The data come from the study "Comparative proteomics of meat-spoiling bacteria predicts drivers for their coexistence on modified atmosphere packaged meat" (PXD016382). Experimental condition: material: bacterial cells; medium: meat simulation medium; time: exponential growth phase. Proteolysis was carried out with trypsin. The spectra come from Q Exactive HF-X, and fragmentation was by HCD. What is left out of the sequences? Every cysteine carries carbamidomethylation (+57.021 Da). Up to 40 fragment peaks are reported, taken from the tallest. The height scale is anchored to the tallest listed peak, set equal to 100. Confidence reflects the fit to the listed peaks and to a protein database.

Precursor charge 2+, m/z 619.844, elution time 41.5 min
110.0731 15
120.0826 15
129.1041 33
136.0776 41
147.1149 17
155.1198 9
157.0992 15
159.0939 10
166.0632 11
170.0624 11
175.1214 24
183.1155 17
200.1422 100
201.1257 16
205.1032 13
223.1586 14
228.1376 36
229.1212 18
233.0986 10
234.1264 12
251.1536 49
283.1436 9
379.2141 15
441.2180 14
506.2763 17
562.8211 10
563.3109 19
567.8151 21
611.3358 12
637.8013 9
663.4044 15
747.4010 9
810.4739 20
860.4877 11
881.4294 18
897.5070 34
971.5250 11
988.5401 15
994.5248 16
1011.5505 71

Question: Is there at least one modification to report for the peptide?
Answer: Negative.

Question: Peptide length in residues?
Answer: Its length is 10 residues.

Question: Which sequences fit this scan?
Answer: NLNSFNFVKR - secure, 99%

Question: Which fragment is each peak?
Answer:
ion	m/z
imm. F	120.0826
y1	175.1214
a2	200.1422
b2	228.1376
y8++	506.2763
y9++	562.8211
parent-NH3++	611.3358
y5	663.4044
y6	810.4739
y7	897.5070
y8-NH3	994.5248
y8	1011.5505

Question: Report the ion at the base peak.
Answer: The peak at m/z 200.1422 comes from a2, that is, the first 2 residues (NL), charge 1+, minus CO.

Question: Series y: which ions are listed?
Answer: y1, y5, y6, y7, y8 and y9.